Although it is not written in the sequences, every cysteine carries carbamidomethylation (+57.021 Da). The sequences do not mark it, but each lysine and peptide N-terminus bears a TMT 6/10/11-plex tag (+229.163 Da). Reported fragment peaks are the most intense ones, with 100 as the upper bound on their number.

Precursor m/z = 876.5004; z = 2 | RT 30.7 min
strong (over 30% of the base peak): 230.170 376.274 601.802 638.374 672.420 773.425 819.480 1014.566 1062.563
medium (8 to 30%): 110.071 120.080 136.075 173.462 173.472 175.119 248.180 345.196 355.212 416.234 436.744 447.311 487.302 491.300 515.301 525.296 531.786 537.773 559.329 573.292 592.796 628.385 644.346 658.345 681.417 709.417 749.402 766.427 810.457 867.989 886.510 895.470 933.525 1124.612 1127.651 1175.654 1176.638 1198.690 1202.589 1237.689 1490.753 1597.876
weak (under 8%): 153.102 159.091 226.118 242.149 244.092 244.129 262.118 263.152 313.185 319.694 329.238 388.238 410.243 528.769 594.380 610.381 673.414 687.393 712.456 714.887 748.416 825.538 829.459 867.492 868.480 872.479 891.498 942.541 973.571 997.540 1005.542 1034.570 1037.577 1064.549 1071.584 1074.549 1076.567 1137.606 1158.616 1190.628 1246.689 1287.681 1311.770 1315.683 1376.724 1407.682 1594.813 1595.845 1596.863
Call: DAVLSNIESFAK [99%]
Modifications: only the fixed ones; Formula: C73[13C]8H132N16[15N]2O24; Cleavages seen: 11 of 11; Protein: GTPase-activating protein gyp2-like protein (CTHT_0007900, G0RZW8); Residues: 556-567
Peak assignments: 376.274 y1; 447.311 y2; 594.380 y3; 681.417 y4; 810.457 y5; 1037.577 y7; 1124.612 y8; 1237.689 y9; 345.196 b1; 416.234 b2; 515.301 b3; 628.385 b4; 829.459 b6; 942.541 b7; 1071.584 b8; 1158.616 b9; 1376.724 b11; 1287.681 b10-H2O; 388.238 a2; 487.302 a3; 867.492 precursor-H2O²⁺; 867.989 precursor-NH3²⁺; 120.080 imm. F; 230.170 intact tag
Further peaks fit a co-eluting peptide: ASHLAYSDAGLLAIQITGQAAAVR/3 at m/z 876.15, with 175.119 y1; 525.296 b3; 709.417 b5; 773.425 y8; 872.479 b6; 886.510 y9; 1014.566 y10; 1127.651 y11; 1198.690 y12; 1202.589 b10; 1311.770 y13; 1315.683 b11

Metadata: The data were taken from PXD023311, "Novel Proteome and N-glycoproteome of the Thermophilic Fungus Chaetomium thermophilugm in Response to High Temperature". The sample is from Thermochaetoides thermophila. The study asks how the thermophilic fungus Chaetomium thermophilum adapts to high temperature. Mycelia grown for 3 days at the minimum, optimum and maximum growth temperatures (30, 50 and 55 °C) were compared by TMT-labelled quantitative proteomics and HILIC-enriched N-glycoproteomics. The protease used was trypsin. These are HCD spectra acquired on Q Exactive Plus.